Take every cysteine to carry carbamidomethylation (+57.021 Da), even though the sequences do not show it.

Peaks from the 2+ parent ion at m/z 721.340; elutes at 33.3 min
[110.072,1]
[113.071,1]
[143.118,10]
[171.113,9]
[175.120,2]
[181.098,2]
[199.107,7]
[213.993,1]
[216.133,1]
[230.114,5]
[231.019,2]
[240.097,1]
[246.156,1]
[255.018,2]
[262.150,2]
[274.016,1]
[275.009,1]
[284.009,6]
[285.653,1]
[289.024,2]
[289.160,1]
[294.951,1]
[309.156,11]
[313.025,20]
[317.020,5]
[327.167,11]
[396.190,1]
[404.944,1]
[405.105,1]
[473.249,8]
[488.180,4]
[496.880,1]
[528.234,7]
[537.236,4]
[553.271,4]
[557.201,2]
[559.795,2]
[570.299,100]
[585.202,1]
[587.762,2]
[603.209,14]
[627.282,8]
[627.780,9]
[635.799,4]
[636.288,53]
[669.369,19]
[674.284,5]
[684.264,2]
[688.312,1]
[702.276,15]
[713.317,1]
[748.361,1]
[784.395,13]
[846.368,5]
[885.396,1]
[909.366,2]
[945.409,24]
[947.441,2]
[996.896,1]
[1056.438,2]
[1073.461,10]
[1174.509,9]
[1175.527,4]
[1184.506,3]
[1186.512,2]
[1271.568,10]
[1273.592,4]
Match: AVPTQ[+0.9840]CDVPPNSR (confidence 99%)
Calculated mass: 1440.6667 Da | Protein match: Lysosomal alpha-glucosidase (GAA, P10253) | Protein's organism: Homo sapiens | Neutral mass: 1440.665 Da | Residues the ladder does not order: A1-V2, Q5-C6, P10-N11
Identified fragments:
143.12: a2
171.11: b2
175.12: y1
181.10: internal PT-H2O
199.11: internal PT
262.15: y2
309.16: internal PPN
396.19: internal PPNS
405.11: internal Q[+0.9840]CD
473.25: y4
488.18: internal PTQ[+0.9840]C
528.23: y9-H2O++
537.24: y9++
553.27: y5-NH3
570.30: y5
587.76: y10++
603.21: internal PTQ[+0.9840]CD
627.28: y11-H2O++
627.78: y11-NH3++
636.29: y11++
669.37: y6
702.28: internal PTQ[+0.9840]CDV
784.40: y7
1056.44: y9-NH3
1073.46: y9
1174.51: y10
1271.57: y11

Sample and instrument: The biological source of the sample is Homo sapiens. For digestion, trypsin was used. Fragmentation by HCD.